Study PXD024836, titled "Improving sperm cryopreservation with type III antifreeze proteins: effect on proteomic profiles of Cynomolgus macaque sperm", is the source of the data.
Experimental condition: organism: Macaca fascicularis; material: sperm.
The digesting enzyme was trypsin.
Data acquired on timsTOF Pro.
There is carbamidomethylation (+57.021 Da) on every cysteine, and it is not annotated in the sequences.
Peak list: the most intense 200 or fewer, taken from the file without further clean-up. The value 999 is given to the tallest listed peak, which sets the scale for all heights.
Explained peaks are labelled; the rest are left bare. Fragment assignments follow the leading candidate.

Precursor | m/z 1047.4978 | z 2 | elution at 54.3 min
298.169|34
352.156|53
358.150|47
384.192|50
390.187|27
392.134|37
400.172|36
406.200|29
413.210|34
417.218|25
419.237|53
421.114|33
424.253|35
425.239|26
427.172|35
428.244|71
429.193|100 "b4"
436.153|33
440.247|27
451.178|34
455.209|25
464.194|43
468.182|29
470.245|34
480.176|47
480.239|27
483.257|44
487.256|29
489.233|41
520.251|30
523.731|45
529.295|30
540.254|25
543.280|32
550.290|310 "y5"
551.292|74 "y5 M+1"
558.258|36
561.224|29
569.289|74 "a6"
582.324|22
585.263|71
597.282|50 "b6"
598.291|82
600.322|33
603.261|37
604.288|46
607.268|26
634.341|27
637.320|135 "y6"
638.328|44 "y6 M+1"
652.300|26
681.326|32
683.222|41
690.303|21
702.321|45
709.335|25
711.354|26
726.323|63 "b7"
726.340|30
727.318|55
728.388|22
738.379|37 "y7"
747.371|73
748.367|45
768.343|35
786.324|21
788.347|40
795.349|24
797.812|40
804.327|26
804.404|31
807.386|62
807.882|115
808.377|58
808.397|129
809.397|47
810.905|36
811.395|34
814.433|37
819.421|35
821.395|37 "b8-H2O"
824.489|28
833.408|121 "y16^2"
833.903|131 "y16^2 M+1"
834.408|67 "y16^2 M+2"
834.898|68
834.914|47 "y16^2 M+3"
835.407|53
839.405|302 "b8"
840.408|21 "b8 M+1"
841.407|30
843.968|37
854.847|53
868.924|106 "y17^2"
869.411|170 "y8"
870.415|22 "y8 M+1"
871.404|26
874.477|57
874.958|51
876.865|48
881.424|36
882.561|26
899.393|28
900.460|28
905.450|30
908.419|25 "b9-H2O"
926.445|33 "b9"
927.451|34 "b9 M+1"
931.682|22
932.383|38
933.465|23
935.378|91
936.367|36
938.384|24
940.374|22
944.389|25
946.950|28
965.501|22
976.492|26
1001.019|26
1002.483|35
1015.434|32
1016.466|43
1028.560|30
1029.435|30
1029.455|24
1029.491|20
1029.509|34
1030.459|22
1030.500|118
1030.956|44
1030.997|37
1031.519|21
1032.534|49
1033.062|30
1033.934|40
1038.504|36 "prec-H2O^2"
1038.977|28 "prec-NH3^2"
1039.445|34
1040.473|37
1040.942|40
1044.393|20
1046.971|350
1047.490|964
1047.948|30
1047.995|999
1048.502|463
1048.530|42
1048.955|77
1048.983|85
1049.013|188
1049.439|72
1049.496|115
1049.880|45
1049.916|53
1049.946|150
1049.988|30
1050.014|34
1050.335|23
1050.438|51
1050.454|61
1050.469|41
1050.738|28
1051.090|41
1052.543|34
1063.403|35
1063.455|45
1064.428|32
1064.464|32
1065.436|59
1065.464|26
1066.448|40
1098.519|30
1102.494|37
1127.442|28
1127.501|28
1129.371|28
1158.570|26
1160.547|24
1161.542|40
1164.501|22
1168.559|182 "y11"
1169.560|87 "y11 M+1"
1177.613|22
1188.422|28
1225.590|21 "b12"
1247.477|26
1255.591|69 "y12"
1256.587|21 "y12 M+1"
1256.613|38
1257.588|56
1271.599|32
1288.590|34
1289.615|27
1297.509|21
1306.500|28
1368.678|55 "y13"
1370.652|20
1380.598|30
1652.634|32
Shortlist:
1. EIDAPAELSPTTMTSPISPH | 0.99
PTMs: none
Molecular formula: C90H144N22O33S
Precursor mass error: -8.4 ppm
Matched intensity: 21%
Cleavages seen: 10 of 19
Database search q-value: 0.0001
Precursor neutral mass: 2092.981 Da
Order not fixed by the main ion series: E1-D3, P5-A6, P10-T12, P16-H20